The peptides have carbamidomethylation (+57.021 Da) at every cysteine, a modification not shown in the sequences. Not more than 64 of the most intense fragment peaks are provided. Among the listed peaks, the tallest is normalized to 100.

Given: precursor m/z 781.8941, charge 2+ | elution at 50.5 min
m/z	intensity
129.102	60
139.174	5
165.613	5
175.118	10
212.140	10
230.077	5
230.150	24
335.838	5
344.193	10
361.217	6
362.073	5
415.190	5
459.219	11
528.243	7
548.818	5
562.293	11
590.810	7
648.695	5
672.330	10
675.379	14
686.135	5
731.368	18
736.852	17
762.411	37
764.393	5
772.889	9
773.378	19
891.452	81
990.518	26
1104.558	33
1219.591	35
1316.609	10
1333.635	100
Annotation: 175.118 y1 +R, 361.217 y3 +SV, 562.293 y5 +NS, 675.379 y6 +L, 762.411 y7 +S, 891.452 y8 +E, 990.518 y9 +V, 1104.558 y10 +N, 1219.591 y11 +D, 1333.635 y12 +N, 731.368 y13^2 +K, 230.150 b2 +TK, 344.193 b3 +N, 459.219 b4 +D, 672.330 b6 +NV, 1316.609 y12-NH3, 212.140 b2-H2O, 772.889 p-H2O^2, 773.378 p-NH3^2, 230.077 int. ND
Likeliest peptide: TKNDNVESLNSSVR (prob. 0.99)
Calculated monoisotopic mass: 1561.7696 Da | Intensity explained: 78% | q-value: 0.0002 | Source protein: Large ribosomal subunit protein mL43 (MRPL51, Q06090) | Species: Saccharomyces cerevisiae | Order not fixed by the main ion series: N10-S11, S12-V13

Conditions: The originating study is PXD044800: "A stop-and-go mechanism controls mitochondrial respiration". The sample comes from Saccharomyces cerevisiae. Recorded for this sample: material: mitochondria. Protease used: trypsin. The instrument was Orbitrap Exploris 480.